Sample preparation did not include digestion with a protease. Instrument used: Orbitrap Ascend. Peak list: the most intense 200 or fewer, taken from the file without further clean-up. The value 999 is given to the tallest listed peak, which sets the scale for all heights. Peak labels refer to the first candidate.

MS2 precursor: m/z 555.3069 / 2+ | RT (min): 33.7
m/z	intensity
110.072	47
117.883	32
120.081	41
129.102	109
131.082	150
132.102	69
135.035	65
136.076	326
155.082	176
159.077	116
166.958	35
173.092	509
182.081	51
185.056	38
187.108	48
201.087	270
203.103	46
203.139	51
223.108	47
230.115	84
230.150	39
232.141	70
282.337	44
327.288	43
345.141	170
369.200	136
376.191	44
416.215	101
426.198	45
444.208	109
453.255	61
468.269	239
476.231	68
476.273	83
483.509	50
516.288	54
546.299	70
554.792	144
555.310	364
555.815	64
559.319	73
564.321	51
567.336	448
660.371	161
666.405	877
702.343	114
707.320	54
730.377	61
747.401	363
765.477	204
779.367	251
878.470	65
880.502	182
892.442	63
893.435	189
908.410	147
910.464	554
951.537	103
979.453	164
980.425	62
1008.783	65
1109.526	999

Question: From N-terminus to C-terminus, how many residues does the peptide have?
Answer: 11 residues in total.

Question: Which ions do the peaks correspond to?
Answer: 232.141 y2 +GR, 369.200 y3 +H, 468.269 y4 +V, 567.336 y5 +V, 666.405 y6 +V, 765.477 y7 +V, 880.502 y8 +D, 951.537 y9 +A, 476.273 y9++, 159.077 b2 +SA, 230.115 b3 +A, 345.141 b4 +D, 444.208 b5 +V, 878.470 b9, 426.198 b5-H2O, 131.082 a2, 416.215 a5, 546.299 precursor-H2O++, 555.310 precursor++, 110.072 imm(H), 555.815 precursor++ isotope

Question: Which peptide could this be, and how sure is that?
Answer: SAADVVVVHGR - 0.99
Probably co-isolated: AEYSTKNNAL [z=2] - 132.102 y1, 201.087 b2, 203.139 y2, 559.319 y5, 660.371 y6, 747.401 y7, 908.410 b8, 910.464 y8, 979.453 b9